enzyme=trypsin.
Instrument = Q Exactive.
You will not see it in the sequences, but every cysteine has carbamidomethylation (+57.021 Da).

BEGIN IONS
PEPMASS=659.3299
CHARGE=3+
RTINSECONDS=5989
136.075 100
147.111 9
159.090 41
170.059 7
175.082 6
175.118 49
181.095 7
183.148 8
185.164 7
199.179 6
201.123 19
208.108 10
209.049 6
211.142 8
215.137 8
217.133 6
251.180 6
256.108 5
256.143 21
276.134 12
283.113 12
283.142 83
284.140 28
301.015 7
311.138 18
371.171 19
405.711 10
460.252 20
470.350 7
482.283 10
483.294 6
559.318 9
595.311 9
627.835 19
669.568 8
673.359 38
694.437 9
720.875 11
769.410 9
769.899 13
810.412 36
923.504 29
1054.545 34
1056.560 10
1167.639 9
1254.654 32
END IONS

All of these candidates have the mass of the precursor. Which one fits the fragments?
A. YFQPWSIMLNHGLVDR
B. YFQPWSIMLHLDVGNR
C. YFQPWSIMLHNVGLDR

C, which is YFQPWSIMLHNVGLDR. Matched ions (b and y): 12 for A, 12 for B and 14 for C.

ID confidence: confident, 99%
Assignments:
immonium Y	136.075
immonium W	159.090
y1	175.118
SI internal	201.123
PW-CO internal	256.143
FQ internal	276.134
a2	283.142
PW internal	284.140
b2	311.138
PWS internal	371.171
y7 2+	405.711
y4	460.252
y5	559.318
y11 2+	627.835
y6	673.359
y12 2+	720.875
y13 2+	769.410
y7	810.412
y8	923.504
y9	1054.545
y10	1167.639
y11	1254.654